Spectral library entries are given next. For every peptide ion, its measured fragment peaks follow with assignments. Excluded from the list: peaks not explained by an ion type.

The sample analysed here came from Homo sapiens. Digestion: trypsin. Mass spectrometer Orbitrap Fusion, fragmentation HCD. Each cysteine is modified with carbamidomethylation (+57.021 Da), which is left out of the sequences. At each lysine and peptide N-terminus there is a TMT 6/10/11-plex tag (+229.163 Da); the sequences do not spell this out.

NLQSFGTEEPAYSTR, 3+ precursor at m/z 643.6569
120.0805(0.80)[immonium F] 136.0748(0.14)[immonium Y] 141.0655(0.06)[GT-H2O internal] 141.1019(0.11)[PA-CO internal] 158.0920(0.05)[y1-NH3] 159.0768(0.05)[GT internal] 169.0969(0.17)[PA internal] 175.1186(0.19)[y1]
203.1020(0.05)[TE-CO internal] 207.1121(0.14)[SF-CO internal] 230.1691(0.25)[whole tag] 231.0978(0.10)[TE internal] 235.1073(0.04)[SF internal] 241.0824(0.08)[EE-H2O internal] 259.0916(0.05)[EE internal] 259.1409(0.05)[y2-NH3]
276.1683(0.05)[y2] 332.1609(0.06)[PAY internal] 344.2122(0.40)[b1] 346.1719(0.05)[y3-NH3] 347.6781(0.06)[y6 2+] 363.1966(0.15)[y3] 429.3009(0.11)[a2] 457.2967(0.34)[b2]
526.2629(0.21)[y4] 585.3539(0.59)[b3] 597.2986(0.23)[y5] 654.3776(0.28)[b4-H2O] 672.3869(0.57)[b4] 676.3397(0.05)[y6-H2O] 677.3314(0.07)[y6-NH3] 694.3509(1.00)[y6]
791.4628(0.11)[a5] 801.4429(0.05)[b5-H2O] 805.3790(0.08)[y7-H2O] 819.4571(0.14)[b5] 823.3861(0.15)[y7] 876.4807(0.21)[b6] 934.4173(0.04)[y8-H2O] 952.4357(0.12)[y8]
959.5145(0.06)[b7-H2O] 1053.4816(0.05)[y9] 1092.4910(0.05)[y10-H2O] 1110.5087(0.11)[y10]
Conf.: 99%

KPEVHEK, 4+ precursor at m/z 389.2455
230.1695(0.72)[whole tag] 294.2145(0.09)[b1 2+] 321.6906(0.11)[y3 2+] 376.2751(1.00)[y1] 407.2642(0.85)[b3 2+] 456.7986(0.34)[b4 2+] 487.3030(0.06)[y2-H2O] 505.3205(0.42)[y2]
525.3228(0.03)[b5 2+] 642.3725(0.05)[y3]
Conf.: 95%

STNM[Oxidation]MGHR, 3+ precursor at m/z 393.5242
156.5921(0.15)[y2 2+] 158.0922(0.10)[y1-NH3] 175.1185(0.94)[y1] 185.1033(0.09)[y3 2+] 230.1694(0.69)[whole tag] 294.1661(0.09)[y2-H2O] 295.1518(0.12)[y2-NH3] 312.1765(0.51)[y2]
317.2015(0.13)[b1] 352.1719(0.14)[y3-NH3] 369.1987(1.00)[y3] 372.1931(0.11)[prec-CH4SO 3+] 390.2529(0.14)[a2] 400.2382(0.20)[b2-H2O] 418.2473(0.44)[b2] 500.2383(0.34)[y4]
504.2942(0.24)[a3] 532.2908(0.86)[b3] 583.2764(0.08)[y5-CH4SO] 615.3275(0.09)[b4-CH4SO] 679.3243(0.11)[b4]
Conf.: 99%